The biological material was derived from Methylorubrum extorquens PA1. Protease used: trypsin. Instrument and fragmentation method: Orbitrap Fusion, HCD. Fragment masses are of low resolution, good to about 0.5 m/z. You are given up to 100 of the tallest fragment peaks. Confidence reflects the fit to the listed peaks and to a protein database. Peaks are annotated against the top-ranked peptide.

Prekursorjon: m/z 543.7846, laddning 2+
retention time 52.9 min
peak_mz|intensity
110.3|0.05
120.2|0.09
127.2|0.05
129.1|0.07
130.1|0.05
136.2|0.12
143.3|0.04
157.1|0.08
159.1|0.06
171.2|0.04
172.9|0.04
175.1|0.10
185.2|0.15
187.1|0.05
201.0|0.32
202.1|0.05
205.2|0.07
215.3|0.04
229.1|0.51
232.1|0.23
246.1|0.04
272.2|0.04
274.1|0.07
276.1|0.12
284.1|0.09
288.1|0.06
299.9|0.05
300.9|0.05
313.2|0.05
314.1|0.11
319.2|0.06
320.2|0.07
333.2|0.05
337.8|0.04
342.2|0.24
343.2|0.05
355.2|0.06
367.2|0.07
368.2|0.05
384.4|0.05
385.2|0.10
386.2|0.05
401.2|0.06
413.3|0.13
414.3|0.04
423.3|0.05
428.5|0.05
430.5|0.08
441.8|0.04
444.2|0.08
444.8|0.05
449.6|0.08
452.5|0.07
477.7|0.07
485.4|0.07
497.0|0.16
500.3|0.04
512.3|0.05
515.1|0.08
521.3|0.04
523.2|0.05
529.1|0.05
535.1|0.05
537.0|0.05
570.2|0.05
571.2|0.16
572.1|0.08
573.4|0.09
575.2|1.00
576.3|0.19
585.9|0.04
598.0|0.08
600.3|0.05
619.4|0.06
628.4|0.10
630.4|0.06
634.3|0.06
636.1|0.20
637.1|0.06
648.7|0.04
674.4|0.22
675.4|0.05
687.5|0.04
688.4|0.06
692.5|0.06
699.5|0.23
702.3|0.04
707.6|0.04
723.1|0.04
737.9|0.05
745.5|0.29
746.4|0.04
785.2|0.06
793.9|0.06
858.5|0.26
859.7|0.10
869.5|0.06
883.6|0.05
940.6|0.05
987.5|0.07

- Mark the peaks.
  175.1 → y1 +R
232.1 → y2 +G
575.2 → y5 +PMD
674.4 → y6 +V
745.5 → y7 +A
858.5 → y8 +L
987.5 → y9 +E
229.1 → b2 +VE
342.2 → b3 +L
413.3 → b4 +A
512.3 → b5 +V
157.1 → y1-H2O
201.0 → a2
314.1 → a3
385.2 → a4
414.3 → b4 M+1
576.3 → y5 M+1
675.4 → y6 M+1
746.4 → y7 M+1
859.7 → y8 M+1

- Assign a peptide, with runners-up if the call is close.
  VELAVPMDGR
Confidence: high

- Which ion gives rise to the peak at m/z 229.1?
  For m/z 229.1, the assignment is b2: the first 2 residues (VE), charge 1+.